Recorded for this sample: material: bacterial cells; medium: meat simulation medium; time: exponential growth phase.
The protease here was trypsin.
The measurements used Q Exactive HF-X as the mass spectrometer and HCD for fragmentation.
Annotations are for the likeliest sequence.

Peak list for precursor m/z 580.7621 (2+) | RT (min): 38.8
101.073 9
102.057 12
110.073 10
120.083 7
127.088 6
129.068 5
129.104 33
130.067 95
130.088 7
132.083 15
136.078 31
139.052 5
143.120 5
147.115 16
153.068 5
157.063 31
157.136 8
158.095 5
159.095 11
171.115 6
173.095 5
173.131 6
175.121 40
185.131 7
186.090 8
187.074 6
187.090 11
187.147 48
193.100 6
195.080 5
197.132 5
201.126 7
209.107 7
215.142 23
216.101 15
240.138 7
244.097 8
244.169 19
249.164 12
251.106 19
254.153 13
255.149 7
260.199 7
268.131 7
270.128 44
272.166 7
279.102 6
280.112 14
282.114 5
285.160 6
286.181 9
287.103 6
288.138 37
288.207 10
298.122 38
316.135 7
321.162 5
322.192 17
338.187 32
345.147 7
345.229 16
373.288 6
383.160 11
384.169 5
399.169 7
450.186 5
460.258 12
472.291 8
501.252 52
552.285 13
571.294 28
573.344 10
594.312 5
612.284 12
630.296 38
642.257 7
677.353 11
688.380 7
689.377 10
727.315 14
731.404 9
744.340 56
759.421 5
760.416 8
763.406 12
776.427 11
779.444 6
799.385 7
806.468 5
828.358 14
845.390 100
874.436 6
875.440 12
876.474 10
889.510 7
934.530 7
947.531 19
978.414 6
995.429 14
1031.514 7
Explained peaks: y1 = 175.121, y2 = 338.187, y3 = 501.252, y4 = 630.296, y5 = 744.340, y6 = 845.390, b2 = 316.135, y1-NH3 = 158.095, y2-NH3 = 321.162, y4-H2O = 612.284, y5-NH3 = 727.315, y6-NH3 = 828.358, b2-H2O = 298.122, b3-H2O = 399.169, b5-H2O = 642.257, a1 = 102.057, a2 = 288.138, internal TNE = 345.147, Y immonium = 136.078, W immonium = 159.095
Peptide: EWTNEYYR, probability 0.99
Modified residues: none
Elemental formula: C53H69N13O17
Precursor error: +14.0 ppm
Share of listed intensity explained: 36%
Bonds covered: 6 of 7
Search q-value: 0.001
Protein match: Glucose-6-phosphate 1-dehydrogenase (zwf, A0A2R8A1H6)
Residues: 49-56
Precursor neutral mass: 1159.510 Da
Order not shown by the fragments: E1-W2